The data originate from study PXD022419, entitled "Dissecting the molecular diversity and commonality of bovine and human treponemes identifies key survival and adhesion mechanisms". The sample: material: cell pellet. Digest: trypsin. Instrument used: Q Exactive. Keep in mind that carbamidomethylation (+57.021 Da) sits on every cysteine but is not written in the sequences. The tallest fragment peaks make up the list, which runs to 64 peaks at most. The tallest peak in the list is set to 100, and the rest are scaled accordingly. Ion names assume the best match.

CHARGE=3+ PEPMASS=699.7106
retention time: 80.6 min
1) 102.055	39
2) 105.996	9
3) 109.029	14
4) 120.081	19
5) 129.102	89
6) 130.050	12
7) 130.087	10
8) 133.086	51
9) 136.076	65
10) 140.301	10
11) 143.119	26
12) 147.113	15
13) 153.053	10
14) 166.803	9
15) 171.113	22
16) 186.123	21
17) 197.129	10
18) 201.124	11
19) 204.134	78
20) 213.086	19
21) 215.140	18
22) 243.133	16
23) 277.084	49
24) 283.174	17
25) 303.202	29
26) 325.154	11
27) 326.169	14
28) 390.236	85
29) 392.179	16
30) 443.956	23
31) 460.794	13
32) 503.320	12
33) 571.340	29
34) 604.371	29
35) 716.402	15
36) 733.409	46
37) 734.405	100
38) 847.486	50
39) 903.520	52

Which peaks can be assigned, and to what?
y1 +K (147.113), y2 +G (204.134), y3 +V (303.202), y4 +S (390.236), y5 +I (503.320), y6 +T (604.371), y7 +E (733.409), y9 +GL (903.520), b5 (571.340), b6 +Y (734.405), b7 +L (847.486), y1-H2O (129.102), y1-NH3 (130.087), y2-H2O (186.123), b6-H2O (716.402), GL-CO internal (143.119), GL internal (171.113), TI-H2O internal (197.129), IS internal (201.124), TI internal (215.140), LE internal (243.133), M[+15.9949]E internal (277.084), LDY internal (392.179), imm(E) (102.055), imm(Y) (136.076)

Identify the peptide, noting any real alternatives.
KTILDYLM[+15.9949]EAGLETISVGK (almost certain, 99%)

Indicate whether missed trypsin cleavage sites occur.
1 missed, following K1.

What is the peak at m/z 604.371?
m/z 604.371, ion y6, the last 6 residues (TISVGK), charge 1+.

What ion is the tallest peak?
The ion at m/z 734.405 is b6, corresponding to the first 6 residues (KTILDY), charge 1+.

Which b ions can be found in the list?
b5, b6 and b7.